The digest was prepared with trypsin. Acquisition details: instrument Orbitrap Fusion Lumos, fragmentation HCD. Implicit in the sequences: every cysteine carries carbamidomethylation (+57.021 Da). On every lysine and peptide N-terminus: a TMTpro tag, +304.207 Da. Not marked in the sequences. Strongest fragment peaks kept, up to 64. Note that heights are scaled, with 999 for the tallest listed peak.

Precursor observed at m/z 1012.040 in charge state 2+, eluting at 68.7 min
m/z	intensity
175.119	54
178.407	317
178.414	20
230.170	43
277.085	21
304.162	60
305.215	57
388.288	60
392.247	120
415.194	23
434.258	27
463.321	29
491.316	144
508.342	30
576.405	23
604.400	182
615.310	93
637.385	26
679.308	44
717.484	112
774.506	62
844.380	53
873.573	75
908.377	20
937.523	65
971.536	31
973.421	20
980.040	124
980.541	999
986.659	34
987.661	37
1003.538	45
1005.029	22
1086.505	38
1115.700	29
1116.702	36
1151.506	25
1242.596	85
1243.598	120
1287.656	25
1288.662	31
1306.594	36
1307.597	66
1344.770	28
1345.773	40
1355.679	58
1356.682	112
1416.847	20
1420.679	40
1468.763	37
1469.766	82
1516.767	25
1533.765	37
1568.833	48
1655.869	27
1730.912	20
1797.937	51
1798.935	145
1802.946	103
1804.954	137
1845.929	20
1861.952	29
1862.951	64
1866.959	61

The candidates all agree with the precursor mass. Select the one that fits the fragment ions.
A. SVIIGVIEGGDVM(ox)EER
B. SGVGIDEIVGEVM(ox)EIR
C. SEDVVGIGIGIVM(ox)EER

Choice A, SVIIGVIEGGDVM(ox)EER. The b and y ions that match come to 14 for A, 2 for B and 5 for C.

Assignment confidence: confident, 99%
Identified fragments: 175.119 -> y(1), 304.162 -> y(2), 305.215 -> whole tag, 392.247 -> b(1), 415.194 -> y(3)-H2O, 463.321 -> a(2), 491.316 -> b(2), 576.405 -> a(3), 604.400 -> b(3), 615.310 -> y(5)-CH4SO, 679.308 -> y(5), 717.484 -> b(4), 774.506 -> b(5), 844.380 -> y(8)-CH4SO, 873.573 -> b(6), 908.377 -> y(8), 973.421 -> y(9)-CH4SO, 980.040 -> precursor-CH4SO++, 986.659 -> b(7), 987.661 -> b(7) iso1, 1086.505 -> y(10)-CH4SO, 1115.700 -> b(8), 1116.702 -> b(8) iso1, 1242.596 -> y(12)-CH4SO, 1243.598 -> y(12)-CH4SO iso1, 1306.594 -> y(12), 1344.770 -> b(11), 1345.773 -> b(11) iso1, 1355.679 -> y(13)-CH4SO, 1468.763 -> y(14)-CH4SO